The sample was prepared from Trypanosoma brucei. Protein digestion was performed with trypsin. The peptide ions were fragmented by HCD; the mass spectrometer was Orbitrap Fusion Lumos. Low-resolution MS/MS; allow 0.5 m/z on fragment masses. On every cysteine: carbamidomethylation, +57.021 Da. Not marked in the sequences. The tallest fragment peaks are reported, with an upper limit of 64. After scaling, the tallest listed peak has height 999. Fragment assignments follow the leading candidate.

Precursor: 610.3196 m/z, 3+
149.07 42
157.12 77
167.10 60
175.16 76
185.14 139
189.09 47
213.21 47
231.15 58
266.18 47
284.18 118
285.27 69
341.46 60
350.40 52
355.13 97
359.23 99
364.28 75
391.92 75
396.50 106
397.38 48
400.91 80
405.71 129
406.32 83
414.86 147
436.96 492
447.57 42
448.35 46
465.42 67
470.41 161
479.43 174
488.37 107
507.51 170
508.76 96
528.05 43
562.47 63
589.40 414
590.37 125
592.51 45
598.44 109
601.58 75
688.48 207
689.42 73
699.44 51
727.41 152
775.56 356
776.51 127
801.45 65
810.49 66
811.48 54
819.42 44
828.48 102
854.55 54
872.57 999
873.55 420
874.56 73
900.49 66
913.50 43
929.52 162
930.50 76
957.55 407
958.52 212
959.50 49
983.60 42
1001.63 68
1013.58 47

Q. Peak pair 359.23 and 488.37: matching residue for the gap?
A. Gap: 129.14 | Match: glutamate (E) | Residue mass: 129.04

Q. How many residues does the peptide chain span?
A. The peptide is 16 residues long.

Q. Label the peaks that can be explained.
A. [(175.16, "y1"), (359.23, "y3"), (488.37, "y4"), (589.40, "y5"), (688.48, "y6"), (775.56, "y7"), (872.57, "y8"), (436.96, "y8²⁺"), (1001.63, "y9"), (598.44, "b5"), (727.41, "b6"), (828.48, "b7"), (414.86, "b7²⁺"), (957.55, "b8"), (479.43, "b8²⁺"), (528.05, "b9²⁺"), (854.55, "y8-H2O"), (983.60, "y9-H2O"), (810.49, "b7-H2O"), (699.44, "a6"), (470.41, "b8-H2O²⁺ or y4-H2O"), (590.37, "y5+i"), (689.42, "y6+i"), (776.51, "y7+i"), (873.55, "y8+i"), (958.52, "b8+i")]

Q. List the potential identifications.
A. {"RKPSEETEPSVTEAIR": 0.99}

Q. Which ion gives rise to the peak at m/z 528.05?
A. m/z: 528.05 | Ion: b9²⁺ | Description: the first 9 residues (RKPSEETEP), charge 2+

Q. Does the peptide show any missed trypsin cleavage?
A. 1, located after R1.